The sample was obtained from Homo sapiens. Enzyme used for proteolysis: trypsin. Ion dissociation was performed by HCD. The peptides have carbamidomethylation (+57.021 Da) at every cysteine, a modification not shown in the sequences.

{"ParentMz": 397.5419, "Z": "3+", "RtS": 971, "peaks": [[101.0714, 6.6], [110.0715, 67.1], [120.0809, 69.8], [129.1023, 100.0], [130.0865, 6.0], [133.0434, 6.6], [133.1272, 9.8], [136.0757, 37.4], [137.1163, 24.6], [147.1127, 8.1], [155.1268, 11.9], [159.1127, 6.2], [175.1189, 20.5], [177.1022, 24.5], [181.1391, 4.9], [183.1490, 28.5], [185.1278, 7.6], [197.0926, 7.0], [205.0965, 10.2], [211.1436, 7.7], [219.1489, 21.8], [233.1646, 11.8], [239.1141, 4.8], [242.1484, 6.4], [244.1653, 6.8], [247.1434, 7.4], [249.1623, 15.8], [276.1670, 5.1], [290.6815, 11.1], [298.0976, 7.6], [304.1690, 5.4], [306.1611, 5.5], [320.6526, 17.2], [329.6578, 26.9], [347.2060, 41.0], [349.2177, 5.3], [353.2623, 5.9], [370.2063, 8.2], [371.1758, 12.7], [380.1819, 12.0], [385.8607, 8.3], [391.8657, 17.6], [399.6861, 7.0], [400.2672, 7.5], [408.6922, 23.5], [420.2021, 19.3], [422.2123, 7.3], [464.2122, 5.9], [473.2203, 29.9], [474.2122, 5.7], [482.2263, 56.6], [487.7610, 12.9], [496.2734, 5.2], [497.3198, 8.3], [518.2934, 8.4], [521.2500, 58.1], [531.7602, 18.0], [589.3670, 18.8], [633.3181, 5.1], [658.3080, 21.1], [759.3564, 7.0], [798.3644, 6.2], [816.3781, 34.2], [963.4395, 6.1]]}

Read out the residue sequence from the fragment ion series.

Neutral mass 1189.604 Da (precursor m/z 397.5419, 3+).

y series, reading in from the C-terminus, initial value water plus a proton (19.018):
y1 175.1189: +156.1011 = R
y2 306.1611: +131.0422 = M
y3 420.2021: +114.0410 = N
y4 521.2500: +101.0479 = T
y5 658.3080: +137.0580 = H
y6 759.3564: +101.0484 = T
y7 816.3781: +57.0217 = G
y8 963.4395: +147.0614 = F
The gap from the last y ion to the whole peptide (MH+) is 227.17, which corresponds to possibly K + V (order not shown)

Partial sequence: <gap 227.17>FGTHTNMR.

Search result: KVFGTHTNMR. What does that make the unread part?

KV weighs 227.163, for the gap of 227.17.
The whole peptide comes to 1189.603 Da, against 1189.604 measured.

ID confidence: 99%
Fragment matches:
120.0809	immonium F
110.0715	immonium H
521.2500	y4
482.2263	y8++
816.3781	y7
473.2203	y8-H2O++
329.6578	y5++
177.1022	internal-FG-CO
408.6922	y7++
219.1489	internal-VF-CO
658.3080	y5
175.1189	y1
420.2021	y3
531.7602	y9++
391.8657	parent-NH3+++
320.6526	y5-H2O++
371.1758	y6-H2O++
380.1819	y6++
205.0965	internal-FG
211.1436	b2-NH3
247.1434	internal-VF
399.6861	y7-H2O++
759.3564	y6
798.3644	y7-H2O
963.4395	y8
306.1611	y2
239.1141	internal-TH